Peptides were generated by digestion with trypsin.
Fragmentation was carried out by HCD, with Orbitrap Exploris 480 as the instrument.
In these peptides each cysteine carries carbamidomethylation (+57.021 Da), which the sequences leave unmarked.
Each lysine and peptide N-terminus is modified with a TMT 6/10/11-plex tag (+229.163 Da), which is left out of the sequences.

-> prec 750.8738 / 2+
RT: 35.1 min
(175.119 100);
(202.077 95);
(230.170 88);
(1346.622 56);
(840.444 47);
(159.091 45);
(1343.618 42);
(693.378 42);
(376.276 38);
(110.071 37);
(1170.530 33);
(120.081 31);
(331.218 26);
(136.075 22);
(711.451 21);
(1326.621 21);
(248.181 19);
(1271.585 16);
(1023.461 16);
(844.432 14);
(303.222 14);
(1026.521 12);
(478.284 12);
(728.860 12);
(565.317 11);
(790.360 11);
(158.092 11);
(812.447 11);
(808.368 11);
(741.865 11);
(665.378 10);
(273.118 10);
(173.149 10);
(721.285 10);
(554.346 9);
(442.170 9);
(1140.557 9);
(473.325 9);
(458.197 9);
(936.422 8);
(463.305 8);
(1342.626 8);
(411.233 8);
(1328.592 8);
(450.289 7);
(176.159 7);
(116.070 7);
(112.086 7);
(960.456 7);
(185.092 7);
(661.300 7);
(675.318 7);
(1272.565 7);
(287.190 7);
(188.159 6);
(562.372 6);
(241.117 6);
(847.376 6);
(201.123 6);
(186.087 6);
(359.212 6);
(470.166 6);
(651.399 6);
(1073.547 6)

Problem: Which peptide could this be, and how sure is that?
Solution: TFSQFWNADR, probability 99%

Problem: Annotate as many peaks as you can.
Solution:
* 112.086 = immonium R-NH3
* 120.081 = immonium F
* 158.092 = y1-NH3
* 159.091 = immonium W
* 175.119 = y1
* 186.087 = internal-NA
* 230.170 = whole tag
* 273.118 = y2-NH3
* 303.222 = a1
* 331.218 = b1
* 450.289 = a2
* 458.197 = y4-NH3
* 478.284 = b2
* 565.317 = b3
* 661.300 = y5
* 665.378 = a4
* 693.378 = b4
* 741.865 = precursor-H2O++
* 790.360 = y6-H2O
* 808.368 = y6
* 812.447 = a5
* 840.444 = b5
* 936.422 = y7
* 1023.461 = y8
* 1026.521 = b6
* 1140.557 = b7
* 1170.530 = y9
* 1326.621 = b9

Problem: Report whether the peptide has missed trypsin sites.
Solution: No, none.

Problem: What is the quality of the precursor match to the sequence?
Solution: Error -2.0 ppm vs. calculated m/z 750.8753.

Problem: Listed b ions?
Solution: b1, b2, b3, b4, b5, b6, b7 and b9.

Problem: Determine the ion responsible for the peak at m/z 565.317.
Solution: m/z 565.317 = b3; the first 3 residues (TFS), charge 1+.